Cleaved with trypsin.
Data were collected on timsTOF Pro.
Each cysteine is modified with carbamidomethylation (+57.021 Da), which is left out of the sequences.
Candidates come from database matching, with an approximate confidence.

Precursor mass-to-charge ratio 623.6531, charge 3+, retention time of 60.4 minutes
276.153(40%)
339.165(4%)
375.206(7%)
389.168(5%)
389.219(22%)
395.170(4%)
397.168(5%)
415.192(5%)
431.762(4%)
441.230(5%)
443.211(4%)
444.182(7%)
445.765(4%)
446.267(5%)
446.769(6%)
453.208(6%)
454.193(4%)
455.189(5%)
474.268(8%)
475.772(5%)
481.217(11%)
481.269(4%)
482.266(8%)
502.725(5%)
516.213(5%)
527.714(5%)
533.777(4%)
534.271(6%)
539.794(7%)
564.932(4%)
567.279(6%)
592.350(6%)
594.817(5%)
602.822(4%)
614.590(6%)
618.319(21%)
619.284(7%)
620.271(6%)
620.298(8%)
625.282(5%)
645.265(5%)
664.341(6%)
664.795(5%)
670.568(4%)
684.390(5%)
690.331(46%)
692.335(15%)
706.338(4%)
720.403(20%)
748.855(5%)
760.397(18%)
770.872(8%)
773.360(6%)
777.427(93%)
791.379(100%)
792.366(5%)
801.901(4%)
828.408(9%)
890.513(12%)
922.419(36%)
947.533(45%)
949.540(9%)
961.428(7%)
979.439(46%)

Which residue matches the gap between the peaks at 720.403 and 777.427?
Observed 57.024, residue mass 57.021, matched to glycine (G).

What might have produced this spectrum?
  IHIIDQGLGMTADEVEK | 99%

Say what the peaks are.
276.153: y2 | 389.219: b7++ | 445.765: b8++ | 446.267: b8++ iso1 | 453.208: y8-NH3++ | 474.268: b9++ | 481.217: y9-H2O++ | 539.794: b10++ | 592.350: b5 | 619.284: y5 | 690.331: y6 | 720.403: b6 | 760.397: b7-NH3 | 773.360: y7-H2O | 777.427: b7 | 791.379: y7 | 890.513: b8 | 922.419: y8 | 947.533: b9 | 961.428: y9-H2O | 979.439: y9

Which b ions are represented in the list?
b5, b6, b7, b8, b9 and b10.

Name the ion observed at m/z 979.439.
Ion: y9. m/z: 979.439. Corresponds to the last 9 residues (GMTADEVEK), charge 1+.